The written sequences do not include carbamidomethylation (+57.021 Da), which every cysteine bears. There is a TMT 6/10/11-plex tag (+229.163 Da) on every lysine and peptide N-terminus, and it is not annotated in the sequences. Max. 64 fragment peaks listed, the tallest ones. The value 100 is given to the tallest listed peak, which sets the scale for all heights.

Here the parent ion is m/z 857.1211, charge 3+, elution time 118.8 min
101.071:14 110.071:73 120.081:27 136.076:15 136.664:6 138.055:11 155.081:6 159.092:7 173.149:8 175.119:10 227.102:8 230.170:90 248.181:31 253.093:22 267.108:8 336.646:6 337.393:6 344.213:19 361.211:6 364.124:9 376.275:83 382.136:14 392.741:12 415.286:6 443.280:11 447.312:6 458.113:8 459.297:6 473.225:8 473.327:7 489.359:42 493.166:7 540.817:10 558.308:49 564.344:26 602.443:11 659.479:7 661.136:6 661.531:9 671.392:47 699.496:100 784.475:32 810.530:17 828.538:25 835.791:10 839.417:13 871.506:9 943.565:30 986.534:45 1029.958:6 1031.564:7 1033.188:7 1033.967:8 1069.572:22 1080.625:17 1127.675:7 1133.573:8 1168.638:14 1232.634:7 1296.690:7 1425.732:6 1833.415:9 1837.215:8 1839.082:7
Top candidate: NVDLLSDM[Oxidation]VQEHDEPILK - very strong
Mods: oxidation on M8; Molecular formula: C106[13C]8H187N25[15N]2O37S; Calculated mass: 2568.3511 Da; Error: -3.7 ppm; Backbone bonds with an ion: 16 of 17
Annotated peaks:
y4	699.496
cleaved tag	230.170
y1	376.275
imm(H)	110.071
b3	558.308
b4	671.392
b7	986.534
y2	489.359
b5	784.475
y6	943.565
y5	828.538
int. HD	253.093
b8-CH4SO	1069.572
b1	344.213
y5-H2O	810.530
y7	1080.625
int. EHD	382.136
imm(Q)	101.071
b9-CH4SO	1168.638
y3	602.443
b2	443.280
p-CH4SO+++	835.791
y7++	540.817
b6	871.506
int. EHD-H2O	364.124
b8	1133.573
int. EP	227.102
int. EH	267.108
b10-CH4SO	1296.690
b9	1232.634
b11-CH4SO	1425.732
a2	415.286

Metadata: The sample is from Mus musculus. Experimental condition: material: primary lung fibroblasts; tmt channels: control, hypoosmotic, hyperosmotic, low temperature, high temperature (duplicates) mixed in one run. The protein sample was treated with trypsin for digestion. The instrument in this experiment was Q Exactive; ions were fragmented by HCD.